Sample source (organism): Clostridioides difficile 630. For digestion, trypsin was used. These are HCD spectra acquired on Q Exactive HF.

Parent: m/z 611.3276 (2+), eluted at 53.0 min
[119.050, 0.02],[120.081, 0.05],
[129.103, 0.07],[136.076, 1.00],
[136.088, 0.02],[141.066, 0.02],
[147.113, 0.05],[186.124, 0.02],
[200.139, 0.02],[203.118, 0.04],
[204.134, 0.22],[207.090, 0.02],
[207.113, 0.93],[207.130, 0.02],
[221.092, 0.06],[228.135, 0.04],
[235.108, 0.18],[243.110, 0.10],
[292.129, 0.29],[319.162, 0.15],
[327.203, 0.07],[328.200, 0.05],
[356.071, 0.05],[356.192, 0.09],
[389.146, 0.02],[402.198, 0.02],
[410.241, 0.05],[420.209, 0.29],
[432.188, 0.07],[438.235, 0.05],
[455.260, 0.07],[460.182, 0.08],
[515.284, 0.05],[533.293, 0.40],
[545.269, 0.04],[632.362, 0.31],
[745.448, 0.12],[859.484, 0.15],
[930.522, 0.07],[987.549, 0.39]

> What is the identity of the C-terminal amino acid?
K, that is, lysine.

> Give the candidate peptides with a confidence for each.
  AYGANLVLTDGK | near certain

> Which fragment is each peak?
129.103 [y1-H2O]; 136.076 [Y immonium]; 147.113 [y1]; 186.124 [y2-H2O]; 200.139 [internal-NL-CO]; 204.134 [y2]; 207.113 [a2]; 221.092 [internal-YG]; 228.135 [internal-NL]; 235.108 [b2]; 243.110 [internal-GAN]; 292.129 [b3]; 319.162 [y3]; 327.203 [internal-NLV]; 356.192 [internal-GANL]; 402.198 [y4-H2O]; 420.209 [y4]; 460.182 [b5-NH3]; 515.284 [y5-H2O]; 533.293 [y5]; 632.362 [y6]; 745.448 [y7]; 859.484 [y8]; 930.522 [y9]; 987.549 [y10]